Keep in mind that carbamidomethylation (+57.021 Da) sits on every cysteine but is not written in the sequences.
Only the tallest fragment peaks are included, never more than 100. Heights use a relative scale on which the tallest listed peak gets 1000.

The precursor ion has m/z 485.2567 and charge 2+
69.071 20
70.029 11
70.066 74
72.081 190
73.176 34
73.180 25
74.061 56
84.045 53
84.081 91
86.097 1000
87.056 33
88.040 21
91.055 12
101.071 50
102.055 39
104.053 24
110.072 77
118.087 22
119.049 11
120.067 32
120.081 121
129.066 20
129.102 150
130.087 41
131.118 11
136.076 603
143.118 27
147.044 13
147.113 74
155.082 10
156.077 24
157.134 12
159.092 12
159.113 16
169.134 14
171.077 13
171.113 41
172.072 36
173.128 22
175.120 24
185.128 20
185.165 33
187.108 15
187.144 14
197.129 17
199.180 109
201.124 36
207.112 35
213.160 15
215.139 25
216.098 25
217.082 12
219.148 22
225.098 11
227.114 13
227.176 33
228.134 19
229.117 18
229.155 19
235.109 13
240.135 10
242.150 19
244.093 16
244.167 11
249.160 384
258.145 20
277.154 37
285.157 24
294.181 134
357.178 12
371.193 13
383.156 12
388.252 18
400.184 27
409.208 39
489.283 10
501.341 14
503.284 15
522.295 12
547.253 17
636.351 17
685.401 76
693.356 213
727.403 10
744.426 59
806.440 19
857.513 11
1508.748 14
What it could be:
1. YIGNLDFK - 90%
Monoisotopic mass: 968.4967 Da; Mass error: +2.2 ppm; Explained intensity: 65%; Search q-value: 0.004; Source protein: Serine/arginine-rich splicing factor 2 (NEMVEDRAFT_v1g172093, A7SMB0); Protein's organism: Nematostella vectensis; Termini: one end was not made by the enzyme; Order taken from the database: G3-N4
Assigned peaks: 84.081 = Imm-K-NH3, 86.097 = Imm-L/I, 87.056 = Imm-N, 88.040 = Imm-D, 120.081 = Imm-F, 129.102 = y1-H2O, 130.087 = y1-NH3, 136.076 = Imm-Y, 143.118 = internal IG-CO, 147.113 = y1, 171.113 = internal IG, 172.072 = internal GN, 201.124 = internal LD-CO, 228.134 = internal NL, 229.117 = internal LD, 249.160 = a2, 277.154 = b2, 285.157 = internal IGN, 294.181 = y2, 400.184 = internal GNLD, 409.208 = y3, 522.295 = y4, 693.356 = y6, 806.440 = y7

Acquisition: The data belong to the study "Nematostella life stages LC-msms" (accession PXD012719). Source organism: Nematostella vectensis. Enzymatic digestion was performed using trypsin. MS used: Q Exactive. Where isotope peaks gave a fragment's charge, it was converted to its singly charged m/z.